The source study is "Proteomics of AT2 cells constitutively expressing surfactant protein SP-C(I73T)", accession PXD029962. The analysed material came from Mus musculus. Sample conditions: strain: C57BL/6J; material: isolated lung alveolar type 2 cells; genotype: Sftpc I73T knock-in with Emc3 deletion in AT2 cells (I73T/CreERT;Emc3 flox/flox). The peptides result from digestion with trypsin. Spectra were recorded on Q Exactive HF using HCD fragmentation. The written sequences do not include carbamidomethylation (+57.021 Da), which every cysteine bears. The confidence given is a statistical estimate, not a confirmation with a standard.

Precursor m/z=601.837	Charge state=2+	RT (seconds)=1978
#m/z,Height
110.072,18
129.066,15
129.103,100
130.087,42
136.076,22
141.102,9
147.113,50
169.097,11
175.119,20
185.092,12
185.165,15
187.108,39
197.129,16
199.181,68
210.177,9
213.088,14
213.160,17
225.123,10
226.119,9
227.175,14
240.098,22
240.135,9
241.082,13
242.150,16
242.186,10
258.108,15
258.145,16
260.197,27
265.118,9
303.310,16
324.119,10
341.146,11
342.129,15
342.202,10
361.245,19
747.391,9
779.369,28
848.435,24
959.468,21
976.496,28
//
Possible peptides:
1. LIQTEQETLK (0.99)
Explained intensity: 49%
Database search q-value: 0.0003
Order taken from the database: E5-E7
Annotation:
* 129.10 = y1-H2O
* 130.09 = y1-NH3
* 147.11 = y1
* 199.18 = a2
* 227.18 = b2
* 242.19 = y2-H2O
* 260.20 = y2
* 361.25 = y3
* 747.39 = y6
* 848.44 = y7
* 959.47 = y8-NH3
* 976.50 = y8